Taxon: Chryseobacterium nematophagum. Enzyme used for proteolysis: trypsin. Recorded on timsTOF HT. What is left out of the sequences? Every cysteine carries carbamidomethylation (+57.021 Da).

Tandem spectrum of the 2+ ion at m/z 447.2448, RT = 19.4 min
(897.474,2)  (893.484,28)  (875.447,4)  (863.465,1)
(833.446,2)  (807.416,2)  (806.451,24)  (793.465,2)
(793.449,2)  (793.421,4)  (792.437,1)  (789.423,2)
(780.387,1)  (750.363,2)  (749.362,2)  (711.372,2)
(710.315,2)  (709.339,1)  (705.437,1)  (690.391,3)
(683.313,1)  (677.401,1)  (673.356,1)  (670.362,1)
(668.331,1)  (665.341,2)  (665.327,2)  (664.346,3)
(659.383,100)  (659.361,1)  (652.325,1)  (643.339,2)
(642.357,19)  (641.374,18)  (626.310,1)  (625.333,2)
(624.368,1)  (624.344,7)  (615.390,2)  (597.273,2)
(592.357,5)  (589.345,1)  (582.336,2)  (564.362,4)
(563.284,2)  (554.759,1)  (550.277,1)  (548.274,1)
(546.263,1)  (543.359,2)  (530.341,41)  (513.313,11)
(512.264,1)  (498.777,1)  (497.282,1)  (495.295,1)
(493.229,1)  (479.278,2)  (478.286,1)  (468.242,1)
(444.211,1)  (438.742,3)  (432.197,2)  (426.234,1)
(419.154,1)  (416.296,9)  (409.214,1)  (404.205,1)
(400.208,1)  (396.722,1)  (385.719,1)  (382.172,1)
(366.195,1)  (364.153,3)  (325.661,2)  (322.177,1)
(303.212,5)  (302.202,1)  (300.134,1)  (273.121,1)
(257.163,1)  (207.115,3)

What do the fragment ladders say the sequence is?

The uncharged mass of the precursor at m/z 447.2448 (2+) is 892.475 Da.

Stepping through the y ions from the C-terminus, beginning from water plus a proton (19.018):
y2 303.212: +284.194 = tentatively K + R, order unknown
y3 416.296: +113.084 = L/I
y4 530.341: +114.045 = N
y5 659.383: +129.042 = E
y6 806.451: +147.068 = F
From the last y ion to the intact peptide (MH+): 87.03 = S

Reading, N- to C-terminus: SFENL{284.194} (unresolved stretches are given as masses). Leu and Ile weigh the same, so both are written L.

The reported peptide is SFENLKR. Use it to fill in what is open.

KR accounts for the 284.194 gap (calc. 284.196).
The whole peptide comes to 892.477 Da, against 892.475 measured.

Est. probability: 99%
Assignments:
303.21 y2 +KR
416.30 y3 +L
530.34 y4 +N
659.38 y5 +E
806.45 y6 +F
364.15 b3 +SFE
513.31 y4-NH3
257.16 y4-NH3++
641.37 y5-H2O
642.36 y5-NH3
789.42 y6-NH3
207.12 a2
893.48 prec